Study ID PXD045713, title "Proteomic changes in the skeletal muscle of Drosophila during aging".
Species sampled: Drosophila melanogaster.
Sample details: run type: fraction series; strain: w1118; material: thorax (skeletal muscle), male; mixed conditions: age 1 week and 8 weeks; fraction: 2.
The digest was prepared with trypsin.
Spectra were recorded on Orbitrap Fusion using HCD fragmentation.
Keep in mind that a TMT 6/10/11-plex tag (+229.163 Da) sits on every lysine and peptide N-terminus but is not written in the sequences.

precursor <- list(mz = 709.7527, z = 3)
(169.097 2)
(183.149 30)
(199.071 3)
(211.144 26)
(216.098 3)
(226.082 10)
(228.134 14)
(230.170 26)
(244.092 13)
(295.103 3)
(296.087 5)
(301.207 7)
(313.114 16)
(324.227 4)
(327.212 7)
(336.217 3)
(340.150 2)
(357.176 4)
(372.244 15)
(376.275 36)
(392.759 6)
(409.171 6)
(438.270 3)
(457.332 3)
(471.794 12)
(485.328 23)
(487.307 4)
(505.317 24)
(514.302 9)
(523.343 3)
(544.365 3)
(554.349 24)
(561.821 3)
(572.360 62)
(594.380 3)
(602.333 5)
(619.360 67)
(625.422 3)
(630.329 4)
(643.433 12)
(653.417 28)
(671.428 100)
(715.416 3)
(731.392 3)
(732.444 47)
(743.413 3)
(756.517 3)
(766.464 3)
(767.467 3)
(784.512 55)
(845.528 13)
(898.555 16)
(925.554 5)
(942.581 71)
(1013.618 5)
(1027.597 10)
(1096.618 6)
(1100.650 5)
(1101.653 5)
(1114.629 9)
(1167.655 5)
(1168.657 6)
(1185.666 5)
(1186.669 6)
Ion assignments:
376.28	y1
505.32	y2
619.36	y3
732.44	y4
845.53	y5
942.58	y6
471.79	y6^2
1013.62	y7
1100.65	y8
301.21	b1
372.24	b2
485.33	b3
572.36	b4
671.43	b5
784.51	b6
898.56	b7
1027.60	b8
1114.63	b9
1185.67	b10
487.31	y2-H2O
602.33	y3-NH3
715.42	y4-NH3
925.55	y6-NH3
554.35	b4-H2O
653.42	b5-H2O
1096.62	b9-H2O
1167.66	b10-H2O
457.33	a3
544.37	a4
643.43	a5
756.52	a6
169.10	internal AP
183.15	internal PL-CO
211.14	internal PL
216.10	internal NE-CO
226.08	internal NE-H2O
228.13	internal LN
244.09	internal NE
324.23	internal PLL
357.18	internal LNE
438.27	internal PLLN
230.17	cleaved tag
1101.65	y8 13C
1168.66	b10-H2O 13C
1186.67	b10 13C
Top candidate: AALSVLNESAPLLNEK (prob. 99%)
Modifications: only the fixed ones | Theoretical neutral mass: 2126.2353 Da | Error: +0.5 ppm | Matched intensity: 91% | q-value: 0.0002 | Protein match: MMS19 nucleotide excision repair protein (Mms19, Q95U54) | Residues: 453-468 | Taxon: Drosophila melanogaster | Precursor neutral mass: 2126.236 Da